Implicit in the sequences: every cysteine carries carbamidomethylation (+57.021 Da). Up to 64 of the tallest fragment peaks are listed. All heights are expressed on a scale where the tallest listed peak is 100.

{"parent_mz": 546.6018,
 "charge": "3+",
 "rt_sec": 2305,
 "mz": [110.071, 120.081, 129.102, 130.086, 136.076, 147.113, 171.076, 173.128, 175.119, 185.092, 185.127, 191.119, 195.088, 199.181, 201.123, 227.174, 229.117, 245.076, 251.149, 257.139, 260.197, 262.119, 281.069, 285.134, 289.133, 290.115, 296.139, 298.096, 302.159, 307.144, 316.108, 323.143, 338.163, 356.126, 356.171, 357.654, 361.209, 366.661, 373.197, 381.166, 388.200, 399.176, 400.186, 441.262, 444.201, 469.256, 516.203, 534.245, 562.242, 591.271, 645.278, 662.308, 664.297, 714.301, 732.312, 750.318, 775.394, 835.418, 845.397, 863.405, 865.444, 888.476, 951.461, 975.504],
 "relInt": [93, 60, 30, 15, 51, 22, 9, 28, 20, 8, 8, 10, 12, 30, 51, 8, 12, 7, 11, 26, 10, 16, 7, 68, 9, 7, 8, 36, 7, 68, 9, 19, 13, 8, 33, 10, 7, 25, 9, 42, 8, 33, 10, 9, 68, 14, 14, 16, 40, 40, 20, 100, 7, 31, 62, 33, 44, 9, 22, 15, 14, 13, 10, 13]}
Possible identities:
1) HFNYTSLIAFHCK (prob. 0.99)
Mods: only the fixed ones
Calculated monoisotopic mass: 1636.7820 Da
Explained intensity: 84%
Bond coverage: 11 of 12
Observed mass: 1636.784 Da
Stretches of unproven order: H1-F2
Ion assignments: 662.308 -> y5; 110.071 -> imm H; 444.201 -> y3; 285.134 -> b2; 307.144 -> y2; 732.312 -> b6-H2O; 120.081 -> imm F; 201.123 -> internal SL; 136.076 -> imm Y; 775.394 -> y6; 381.166 -> b3-H2O; 562.242 -> b4; 591.271 -> y4; 298.096 -> internal HC; 750.318 -> b6; 356.171 -> internal AFH; 399.176 -> b3; 129.102 -> y1-H2O; 199.181 -> internal LI-CO; 173.128 -> internal SL-CO; 257.139 -> a2; 366.661 -> b6-H2O++; 845.397 -> b7-H2O; 147.113 -> y1; 645.278 -> b5-H2O; 323.143 -> b5-H2O++; 534.245 -> a4; 262.119 -> internal FN; 863.405 -> b7; 130.086 -> y1-NH3; 469.256 -> internal IAFH; 516.203 -> internal AFHC; 888.476 -> y7; 975.504 -> y8; 289.133 -> y2-H2O; 296.139 -> y4++; 227.174 -> internal LI; 388.200 -> y6++; 185.127 -> internal IA; 290.115 -> y2-NH3

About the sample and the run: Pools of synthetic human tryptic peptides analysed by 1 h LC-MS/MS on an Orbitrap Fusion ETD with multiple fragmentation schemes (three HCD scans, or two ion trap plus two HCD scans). Sample details: run type: standard. The spectra were recorded with HCD fragmentation. No biological sample was used; the peptides were synthesised.